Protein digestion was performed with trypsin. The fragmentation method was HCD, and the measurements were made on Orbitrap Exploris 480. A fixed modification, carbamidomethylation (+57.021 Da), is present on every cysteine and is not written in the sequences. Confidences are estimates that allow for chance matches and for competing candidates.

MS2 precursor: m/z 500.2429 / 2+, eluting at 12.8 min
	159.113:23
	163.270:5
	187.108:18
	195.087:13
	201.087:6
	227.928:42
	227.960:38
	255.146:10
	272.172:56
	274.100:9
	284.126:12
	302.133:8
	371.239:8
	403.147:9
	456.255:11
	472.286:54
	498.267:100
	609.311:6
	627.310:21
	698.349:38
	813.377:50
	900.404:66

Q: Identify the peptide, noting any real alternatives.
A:
* VSN(deam)AEPEPR 99%

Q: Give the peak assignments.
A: 159.113 is a2, 187.108 is b2, 201.087 is AE internal, 255.146 is y2-17, 272.172 is y2, 284.126 is b3-18, 302.133 is b3, 403.147 is SN(deam)AE internal, 498.267 is y4, 627.310 is y5, 698.349 is y6, 813.377 is y7, 900.404 is y8

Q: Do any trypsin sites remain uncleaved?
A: No missed cleavages.

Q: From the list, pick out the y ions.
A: y2, y4, y5, y6, y7 and y8.